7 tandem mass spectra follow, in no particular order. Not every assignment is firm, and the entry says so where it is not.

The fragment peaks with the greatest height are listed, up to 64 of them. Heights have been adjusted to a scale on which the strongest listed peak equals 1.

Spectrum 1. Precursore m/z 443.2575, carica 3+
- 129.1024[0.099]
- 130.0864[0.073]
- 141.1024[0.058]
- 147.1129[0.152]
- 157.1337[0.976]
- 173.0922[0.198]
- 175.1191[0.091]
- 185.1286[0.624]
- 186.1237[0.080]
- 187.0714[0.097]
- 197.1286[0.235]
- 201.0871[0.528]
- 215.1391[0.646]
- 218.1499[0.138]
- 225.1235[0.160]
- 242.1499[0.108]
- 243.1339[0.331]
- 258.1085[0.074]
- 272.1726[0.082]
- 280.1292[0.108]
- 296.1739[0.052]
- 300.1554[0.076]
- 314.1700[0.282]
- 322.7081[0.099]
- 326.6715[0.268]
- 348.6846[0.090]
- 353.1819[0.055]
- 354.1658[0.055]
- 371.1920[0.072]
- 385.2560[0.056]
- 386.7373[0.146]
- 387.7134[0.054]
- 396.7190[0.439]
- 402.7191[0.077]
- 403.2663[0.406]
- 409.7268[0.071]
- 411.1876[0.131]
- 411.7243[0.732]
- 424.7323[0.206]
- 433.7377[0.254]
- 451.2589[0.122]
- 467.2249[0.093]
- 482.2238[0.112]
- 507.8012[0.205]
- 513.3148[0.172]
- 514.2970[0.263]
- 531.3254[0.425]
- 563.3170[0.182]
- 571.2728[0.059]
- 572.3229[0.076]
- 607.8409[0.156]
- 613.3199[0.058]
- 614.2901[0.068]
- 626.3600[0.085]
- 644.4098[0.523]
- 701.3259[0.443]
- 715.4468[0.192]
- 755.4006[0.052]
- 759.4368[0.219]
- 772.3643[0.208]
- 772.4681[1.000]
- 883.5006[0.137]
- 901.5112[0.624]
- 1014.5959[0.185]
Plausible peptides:
* LAELEGALQK(cam)AK - fairly confident
Calculated mass: 1326.7507 Da; Precursor error: -0.0 ppm; Matched intensity: 68%; Bonds covered: 11 of 11; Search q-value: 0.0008
Labelled peaks: y7 772.4681; a2 157.1337; EL-CO internal 215.1391; y8 901.5112; b2 185.1286; AE internal 201.0871; y5 644.4098; y4 531.3254; y3 403.2663; EL internal 243.1339; b3 314.1700; y4-NH3 514.2970; y9²⁺ 507.8012; AE-CO internal 173.0922; y6 715.4468; y9 1014.5959; y10-H2O²⁺ 563.3170; y4-H2O 513.3148; EL-H2O internal 225.1235; y11²⁺ 607.8409; y1 147.1129; y7²⁺ 386.7373; y2 218.1499; y8-H2O 883.5006; y8²⁺ 451.2589; LQ internal 242.1499; y1-H2O 129.1024; y5²⁺ 322.7081; EG internal 187.0714; LEG internal 300.1554; y10²⁺ 572.3229; EGA internal 258.1085; y1-NH3 130.0864; LEGA internal 371.1920; b6 613.3199; y3-H2O 385.2560

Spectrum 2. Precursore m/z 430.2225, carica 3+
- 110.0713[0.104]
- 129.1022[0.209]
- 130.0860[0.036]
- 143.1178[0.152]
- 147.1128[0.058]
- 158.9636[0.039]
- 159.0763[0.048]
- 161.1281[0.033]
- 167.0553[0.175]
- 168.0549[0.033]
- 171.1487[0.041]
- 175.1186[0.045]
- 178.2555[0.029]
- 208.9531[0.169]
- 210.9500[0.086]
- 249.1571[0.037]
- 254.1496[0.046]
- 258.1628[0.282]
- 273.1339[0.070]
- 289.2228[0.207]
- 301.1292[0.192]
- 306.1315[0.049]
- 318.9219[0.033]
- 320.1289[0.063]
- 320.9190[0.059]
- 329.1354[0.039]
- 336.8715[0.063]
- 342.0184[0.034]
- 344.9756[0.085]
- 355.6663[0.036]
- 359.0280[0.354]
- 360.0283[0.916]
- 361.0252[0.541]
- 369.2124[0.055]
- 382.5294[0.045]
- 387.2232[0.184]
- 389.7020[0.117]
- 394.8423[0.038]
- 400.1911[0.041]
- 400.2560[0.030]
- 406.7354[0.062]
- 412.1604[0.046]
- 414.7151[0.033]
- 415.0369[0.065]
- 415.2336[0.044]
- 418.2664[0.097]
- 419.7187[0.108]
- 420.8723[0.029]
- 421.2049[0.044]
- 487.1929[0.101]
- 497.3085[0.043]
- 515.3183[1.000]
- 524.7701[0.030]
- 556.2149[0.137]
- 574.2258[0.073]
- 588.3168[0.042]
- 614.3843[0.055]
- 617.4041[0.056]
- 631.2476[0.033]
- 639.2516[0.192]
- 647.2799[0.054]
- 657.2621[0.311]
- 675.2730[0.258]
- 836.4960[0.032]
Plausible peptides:
* HYEGSTVPEK(me)K - fairly confident
Calculated mass: 1287.6459 Da; Precursor error: -0.2 ppm; Matched intensity: 45%; Bonds covered: 8 of 10; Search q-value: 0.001; Species: Homo sapiens
Labelled peaks: y4 515.3183; b6-H2O 657.2621; y4²⁺ 258.1628; b6 675.2730; y1-H2O 129.1022; y2 289.2228; b2 301.1292; b5-H2O 556.2149; H immonium 110.0713; b4 487.1929; y3 418.2664; b5 574.2258; a2 273.1339; y1 147.1128; y5 614.3843; PEK(me) internal 369.2124; a6 647.2799; b3-H2O 412.1604; y4-H2O 497.3085; b6-H2O²⁺ 329.1354; y4-H2O²⁺ 249.1571; y1-NH3 130.0860; y3-H2O 400.2560

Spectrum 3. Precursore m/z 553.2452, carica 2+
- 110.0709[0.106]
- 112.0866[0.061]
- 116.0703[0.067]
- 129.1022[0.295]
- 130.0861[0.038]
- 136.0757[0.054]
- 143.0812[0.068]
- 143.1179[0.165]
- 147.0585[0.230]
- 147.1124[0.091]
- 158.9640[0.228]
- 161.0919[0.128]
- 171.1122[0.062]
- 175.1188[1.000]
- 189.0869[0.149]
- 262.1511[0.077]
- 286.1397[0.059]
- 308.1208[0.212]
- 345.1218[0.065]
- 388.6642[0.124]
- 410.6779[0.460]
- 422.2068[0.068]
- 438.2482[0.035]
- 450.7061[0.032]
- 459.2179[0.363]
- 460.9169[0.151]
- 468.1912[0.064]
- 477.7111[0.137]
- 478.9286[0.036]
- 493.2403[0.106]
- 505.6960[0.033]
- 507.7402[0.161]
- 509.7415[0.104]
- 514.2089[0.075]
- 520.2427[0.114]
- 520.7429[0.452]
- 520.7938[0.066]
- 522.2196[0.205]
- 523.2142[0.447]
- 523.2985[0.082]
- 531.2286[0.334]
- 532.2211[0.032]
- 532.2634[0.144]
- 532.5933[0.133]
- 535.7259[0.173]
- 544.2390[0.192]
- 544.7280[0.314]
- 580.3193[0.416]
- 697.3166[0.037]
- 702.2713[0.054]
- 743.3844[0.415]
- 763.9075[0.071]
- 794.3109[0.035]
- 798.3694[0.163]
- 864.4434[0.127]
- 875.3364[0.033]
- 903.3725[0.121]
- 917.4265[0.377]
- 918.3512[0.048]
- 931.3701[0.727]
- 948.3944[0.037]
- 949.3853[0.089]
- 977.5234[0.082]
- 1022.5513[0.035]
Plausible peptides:
* GIDTPQC(cam)HR with a sodium ion in place of a proton (+21.982 Da); the site is not settled - fairly confident
Species: Homo sapiens
Labelled peaks: y1 175.1188; b8 931.3701; precursor-NH3²⁺ 544.7280; b3 308.1208; precursor-H2O²⁺ 544.2390; a2 143.1179; y6 798.3694; a8 903.3725; H immonium 110.0709; y7²⁺ 468.1912; b2 171.1122; R-NH3 immonium 112.0866; y7-NH3 918.3512; y5 697.3166; b7 794.3109

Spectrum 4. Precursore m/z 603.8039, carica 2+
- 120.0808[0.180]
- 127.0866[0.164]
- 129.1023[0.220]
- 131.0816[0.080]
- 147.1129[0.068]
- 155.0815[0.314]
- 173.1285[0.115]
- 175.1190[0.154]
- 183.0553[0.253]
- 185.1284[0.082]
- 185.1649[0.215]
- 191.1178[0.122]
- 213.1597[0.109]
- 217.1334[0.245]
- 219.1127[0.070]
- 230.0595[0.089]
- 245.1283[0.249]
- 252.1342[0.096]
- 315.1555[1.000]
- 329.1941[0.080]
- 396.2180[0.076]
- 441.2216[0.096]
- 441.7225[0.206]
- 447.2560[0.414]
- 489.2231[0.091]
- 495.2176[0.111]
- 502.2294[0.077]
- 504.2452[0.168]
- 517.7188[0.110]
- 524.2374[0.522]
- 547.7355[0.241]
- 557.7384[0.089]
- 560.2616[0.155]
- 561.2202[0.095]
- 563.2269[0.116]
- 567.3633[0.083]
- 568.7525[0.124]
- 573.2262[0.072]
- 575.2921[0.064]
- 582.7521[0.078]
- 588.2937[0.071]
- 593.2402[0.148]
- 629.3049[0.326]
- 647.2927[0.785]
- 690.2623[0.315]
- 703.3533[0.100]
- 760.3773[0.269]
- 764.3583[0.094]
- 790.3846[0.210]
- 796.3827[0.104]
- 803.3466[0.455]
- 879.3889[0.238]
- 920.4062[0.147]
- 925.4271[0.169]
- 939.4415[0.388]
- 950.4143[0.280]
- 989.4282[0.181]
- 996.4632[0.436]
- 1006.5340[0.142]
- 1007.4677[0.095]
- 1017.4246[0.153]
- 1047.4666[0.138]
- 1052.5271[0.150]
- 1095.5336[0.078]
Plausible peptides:
* GPLGDQ(deam)YQTVK - tentative
* GPLGDQYQ(deam)TVK - doubtful
Positional isomers that this scan does not fully resolve.
Labelled peaks under the best match: y8 939.4415; b2 155.0815; y1-H2O 129.1023; a2 127.0866; y9 1052.5271; y1 147.1129; y10²⁺ 575.2921

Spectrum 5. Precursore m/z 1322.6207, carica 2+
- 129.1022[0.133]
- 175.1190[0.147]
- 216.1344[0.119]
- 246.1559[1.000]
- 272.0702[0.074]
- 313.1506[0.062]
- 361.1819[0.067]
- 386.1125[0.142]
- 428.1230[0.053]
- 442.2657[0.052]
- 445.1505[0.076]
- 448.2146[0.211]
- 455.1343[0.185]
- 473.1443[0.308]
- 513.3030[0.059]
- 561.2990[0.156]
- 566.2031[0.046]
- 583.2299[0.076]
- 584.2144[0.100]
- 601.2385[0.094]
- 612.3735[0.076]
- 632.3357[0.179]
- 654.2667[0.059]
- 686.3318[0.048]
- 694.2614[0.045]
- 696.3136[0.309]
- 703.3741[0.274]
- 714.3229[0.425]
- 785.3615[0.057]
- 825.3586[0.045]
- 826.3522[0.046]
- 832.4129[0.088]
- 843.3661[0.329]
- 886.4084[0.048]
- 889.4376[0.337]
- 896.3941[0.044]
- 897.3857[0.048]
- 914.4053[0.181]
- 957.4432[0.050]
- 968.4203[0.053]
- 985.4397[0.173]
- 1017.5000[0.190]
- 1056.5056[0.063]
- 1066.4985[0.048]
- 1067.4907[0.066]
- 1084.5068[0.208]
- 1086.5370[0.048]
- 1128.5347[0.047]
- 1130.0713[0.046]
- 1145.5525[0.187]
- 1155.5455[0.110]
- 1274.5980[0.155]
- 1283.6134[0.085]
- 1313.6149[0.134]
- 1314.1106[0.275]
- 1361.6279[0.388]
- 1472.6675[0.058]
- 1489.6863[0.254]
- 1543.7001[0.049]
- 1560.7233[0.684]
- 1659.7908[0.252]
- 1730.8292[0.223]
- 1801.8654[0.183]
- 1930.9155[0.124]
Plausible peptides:
* C(cam)Q(-nh3)NSKLEAAVAQSEQQGEAALSDAR - leaning
* C(cam)QN(-nh3)SKLEAAVAQSEQQGEAALSDAR - doubtful
Positional isomers that this scan does not fully resolve.
Labelled peaks under the best match: y2 246.1559; y15 1560.7233; b6 714.3229; y13 1361.6279; y9 889.4376; b7 843.3661; b6-H2O 696.3136; b4 473.1443; precursor-NH3²⁺ 1314.1106; y7 703.3741; y14 1489.6863; y16 1659.7908; y17 1730.8292; y4 448.2146; b10 1084.5068; y10 1017.5000; y11 1145.5525; b4-H2O 455.1343; y18 1801.8654; b8 914.4053; y6 632.3357; b9 985.4397; y5 561.2990; y12 1274.5980; y1 175.1190; b3 386.1125; precursor-H2O²⁺ 1313.6149; y19 1930.9155; SK internal 216.1344; b11 1155.5455; b5-NH3 584.2144; b5 601.2385; y8 832.4129; b12 1283.6134; a4 445.1505; b5-H2O 583.2299; b2 272.0702; y3 361.1819; b10-NH3 1067.4907; y14-NH3 1472.6675; b9-NH3 968.4203; KLEA internal 442.2657; y19-NH3²⁺ 957.4432; y15-NH3 1543.7001; b10-H2O 1066.4985; a8 886.4084; a6 686.3318; y11-NH3 1128.5347; y22²⁺ 1130.0713; b7-H2O 825.3586; b8-H2O 896.3941

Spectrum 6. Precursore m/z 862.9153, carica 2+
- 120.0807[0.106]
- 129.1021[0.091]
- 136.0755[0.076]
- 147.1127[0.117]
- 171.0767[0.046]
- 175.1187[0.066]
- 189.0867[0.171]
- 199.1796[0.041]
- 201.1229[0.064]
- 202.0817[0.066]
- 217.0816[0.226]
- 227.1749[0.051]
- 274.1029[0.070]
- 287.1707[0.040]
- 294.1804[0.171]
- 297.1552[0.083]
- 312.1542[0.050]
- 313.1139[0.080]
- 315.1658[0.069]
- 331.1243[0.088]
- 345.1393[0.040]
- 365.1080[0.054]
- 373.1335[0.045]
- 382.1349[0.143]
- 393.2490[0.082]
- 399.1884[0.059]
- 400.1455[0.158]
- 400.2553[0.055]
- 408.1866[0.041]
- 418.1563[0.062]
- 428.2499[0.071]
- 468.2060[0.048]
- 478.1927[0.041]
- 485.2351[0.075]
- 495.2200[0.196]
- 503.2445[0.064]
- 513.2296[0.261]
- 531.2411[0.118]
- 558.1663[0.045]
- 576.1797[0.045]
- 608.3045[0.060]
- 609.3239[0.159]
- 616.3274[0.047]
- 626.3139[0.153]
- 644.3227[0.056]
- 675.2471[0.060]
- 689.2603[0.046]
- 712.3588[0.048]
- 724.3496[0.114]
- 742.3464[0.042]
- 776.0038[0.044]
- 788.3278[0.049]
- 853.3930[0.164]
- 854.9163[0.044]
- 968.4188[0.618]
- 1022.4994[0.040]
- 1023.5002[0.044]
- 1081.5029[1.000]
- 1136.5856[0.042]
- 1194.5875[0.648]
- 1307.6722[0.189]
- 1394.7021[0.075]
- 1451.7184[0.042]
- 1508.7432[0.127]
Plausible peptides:
* SEGGSLLLDEDSEVFK - confident
Calculated mass: 1723.8152 Da; Precursor error: +0.5 ppm; Matched intensity: 75%; Bonds covered: 13 of 15; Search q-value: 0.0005; Species: Homo sapiens
Labelled peaks: y9 1081.5029; y10 1194.5875; y8 968.4188; b6-H2O 513.2296; b2 217.0816; y11 1307.6722; y2 294.1804; a2 189.0867; y7 853.3930; y5 609.3239; b5-H2O 400.1455; b7-H2O 626.3139; y14 1508.7432; b6 531.2411; y1 147.1127; y6 724.3496; F immonium 120.0807; y1-H2O 129.1021; b4 331.1243; y3 393.2490; b4-H2O 313.1139; y12 1394.7021; b3 274.1029; GGSL internal 315.1658; GGS internal 202.0817; a6 503.2445; SL internal 201.1229; b5 418.1563; b7 644.3227; LL internal 227.1749; a7 616.3274; y13 1451.7184; LL-CO internal 199.1796

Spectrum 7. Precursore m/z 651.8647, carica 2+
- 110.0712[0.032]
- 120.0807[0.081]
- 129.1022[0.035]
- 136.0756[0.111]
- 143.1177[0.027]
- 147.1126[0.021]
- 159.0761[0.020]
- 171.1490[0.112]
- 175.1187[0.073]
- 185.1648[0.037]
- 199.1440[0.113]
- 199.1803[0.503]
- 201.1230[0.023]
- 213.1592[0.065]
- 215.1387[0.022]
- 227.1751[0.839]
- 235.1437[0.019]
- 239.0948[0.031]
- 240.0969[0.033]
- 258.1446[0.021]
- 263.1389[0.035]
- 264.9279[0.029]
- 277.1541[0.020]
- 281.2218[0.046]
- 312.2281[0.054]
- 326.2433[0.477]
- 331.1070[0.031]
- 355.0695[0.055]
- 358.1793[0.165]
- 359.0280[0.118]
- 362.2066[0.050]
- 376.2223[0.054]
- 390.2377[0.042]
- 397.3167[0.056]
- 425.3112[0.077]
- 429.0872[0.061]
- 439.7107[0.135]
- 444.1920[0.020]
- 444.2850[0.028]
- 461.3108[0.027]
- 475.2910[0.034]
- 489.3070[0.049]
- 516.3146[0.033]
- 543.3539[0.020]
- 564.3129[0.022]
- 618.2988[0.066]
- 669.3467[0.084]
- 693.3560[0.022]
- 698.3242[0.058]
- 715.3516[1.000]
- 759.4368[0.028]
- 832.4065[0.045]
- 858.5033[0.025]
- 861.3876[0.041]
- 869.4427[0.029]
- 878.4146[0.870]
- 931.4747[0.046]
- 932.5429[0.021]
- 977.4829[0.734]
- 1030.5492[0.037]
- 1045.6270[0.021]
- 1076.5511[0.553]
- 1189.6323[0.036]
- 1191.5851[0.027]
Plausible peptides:
* LLVVYPWT(fo)QR - fairly confident
Calculated mass: 1301.7132 Da; Precursor error: +1.3 ppm; Matched intensity: 82%; Bonds covered: 7 of 9; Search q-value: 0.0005
Labelled peaks: y5 715.3516; y6 878.4146; b2 227.1751; y7 977.4829; y8 1076.5511; a2 199.1803; b3 326.2433; y5²⁺ 358.1793; y6²⁺ 439.7107; VV internal 199.1440; VV-CO internal 171.1490; Y immonium 136.0756; b4 425.3112; y1 175.1187; y4 618.2988; LV internal 213.1592; y5-NH3 698.3242; a4 397.3167; LVV internal 312.2281; VVY internal 362.2066; y6-NH3 861.3876; LV-CO internal 185.1648; y9 1189.6323; VY internal 263.1389; LVVY internal 475.2910; VY-CO internal 235.1437

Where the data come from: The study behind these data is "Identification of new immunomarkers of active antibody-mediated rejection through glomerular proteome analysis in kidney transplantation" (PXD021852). The sample comes from Homo sapiens. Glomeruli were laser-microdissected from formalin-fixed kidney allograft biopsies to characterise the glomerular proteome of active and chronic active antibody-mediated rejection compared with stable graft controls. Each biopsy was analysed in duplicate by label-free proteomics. The digestion used trypsin. The experiment used Orbitrap Fusion Lumos as its mass spectrometer.